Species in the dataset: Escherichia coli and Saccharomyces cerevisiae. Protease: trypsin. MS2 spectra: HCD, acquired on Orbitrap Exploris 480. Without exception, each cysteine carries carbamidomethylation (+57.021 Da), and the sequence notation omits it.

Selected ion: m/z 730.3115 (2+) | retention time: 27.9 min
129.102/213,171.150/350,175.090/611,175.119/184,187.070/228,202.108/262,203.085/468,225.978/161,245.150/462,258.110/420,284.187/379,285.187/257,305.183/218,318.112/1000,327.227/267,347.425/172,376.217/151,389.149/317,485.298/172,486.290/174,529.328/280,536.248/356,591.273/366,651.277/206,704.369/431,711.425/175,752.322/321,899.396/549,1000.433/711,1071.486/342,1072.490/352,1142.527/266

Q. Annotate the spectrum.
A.
* 305.18 = y3 +TGK
* 376.22 = y4 +A
* 536.25 = y5 +C
* 651.28 = y6 +D
* 752.32 = y7 +T
* 899.40 = y8 +F
* 1000.43 = y9 +T
* 1071.49 = y10 +A
* 1142.53 = y11 +A
* 203.09 = b2 +MA
* 318.11 = b3 +D
* 389.15 = b4 +A
* 129.10 = y1-H2O
* 175.09 = a2
* 187.07 = int AD
* 258.11 = int ADA
* 1072.49 = y10 isotope

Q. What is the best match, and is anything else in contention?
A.
1. MADAATFTDCATGK (confidence 0.99)

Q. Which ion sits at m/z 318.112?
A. m/z 318.112 is assigned as b3, that is, the first 3 residues (MAD), charge 1+.

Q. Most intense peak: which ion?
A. The peak at m/z 318.112 belongs to b3, i.e. the first 3 residues (MAD), charge 1+.

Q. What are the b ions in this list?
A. b2, b3 and b4.